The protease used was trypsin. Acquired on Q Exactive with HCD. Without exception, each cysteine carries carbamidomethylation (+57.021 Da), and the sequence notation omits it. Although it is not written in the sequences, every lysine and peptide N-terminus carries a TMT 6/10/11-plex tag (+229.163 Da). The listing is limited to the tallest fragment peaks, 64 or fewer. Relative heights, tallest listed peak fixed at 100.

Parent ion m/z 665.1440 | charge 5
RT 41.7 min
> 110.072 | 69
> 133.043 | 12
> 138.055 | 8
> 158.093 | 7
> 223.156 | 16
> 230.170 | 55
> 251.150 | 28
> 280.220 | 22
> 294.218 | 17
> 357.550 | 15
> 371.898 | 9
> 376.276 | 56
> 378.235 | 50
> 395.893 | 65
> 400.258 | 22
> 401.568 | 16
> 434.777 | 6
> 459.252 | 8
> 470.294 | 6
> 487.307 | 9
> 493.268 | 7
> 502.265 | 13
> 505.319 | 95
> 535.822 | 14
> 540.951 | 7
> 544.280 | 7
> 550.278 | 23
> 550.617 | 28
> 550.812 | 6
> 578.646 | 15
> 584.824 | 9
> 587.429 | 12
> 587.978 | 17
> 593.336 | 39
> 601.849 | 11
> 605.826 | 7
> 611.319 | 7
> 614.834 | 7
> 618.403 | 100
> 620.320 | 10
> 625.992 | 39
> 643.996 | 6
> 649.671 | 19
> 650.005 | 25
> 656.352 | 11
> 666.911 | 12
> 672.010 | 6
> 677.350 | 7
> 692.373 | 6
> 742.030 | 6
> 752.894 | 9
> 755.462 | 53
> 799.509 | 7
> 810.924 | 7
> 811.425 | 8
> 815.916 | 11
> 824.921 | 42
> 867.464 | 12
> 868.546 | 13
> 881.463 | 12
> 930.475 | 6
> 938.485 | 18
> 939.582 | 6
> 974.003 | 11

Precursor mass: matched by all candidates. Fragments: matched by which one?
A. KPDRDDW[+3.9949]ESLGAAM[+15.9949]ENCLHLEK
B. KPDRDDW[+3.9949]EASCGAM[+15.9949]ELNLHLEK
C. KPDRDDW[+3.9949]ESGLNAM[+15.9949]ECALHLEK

KPDRDDW[+3.9949]ESGLNAM[+15.9949]ECALHLEK, listed as C. Number of matched b and y ions: 20 for A, 18 for B and 29 for C.

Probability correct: 0.85
Peak assignments:
110.072: immonium H
133.043: immonium C(cam)
223.156: internal LH-CO
230.170: tag ion
251.150: internal LH
294.218: b1++
357.550: b5+++
376.276: y1
378.235: y4++
395.893: b6+++
400.258: b3++
434.777: y5++
459.252: b7+++
470.294: y6++
487.307: y2-H2O
502.265: b8+++
505.319: y2
535.822: b5++
550.278: b10+++
550.617: b10+++ isotope
584.824: b6-NH3++
587.429: b1
587.978: b11+++
593.336: b6++
605.826: y8-H2O++
614.834: y8++
618.403: y3
625.992: b12+++
649.671: b13+++
650.005: b13+++ isotope
752.894: b8++
755.462: y4
799.509: b3
815.916: b10-H2O++
824.921: b10++
868.546: y5
881.463: b11++
938.485: b12++
939.582: y6
974.003: b13++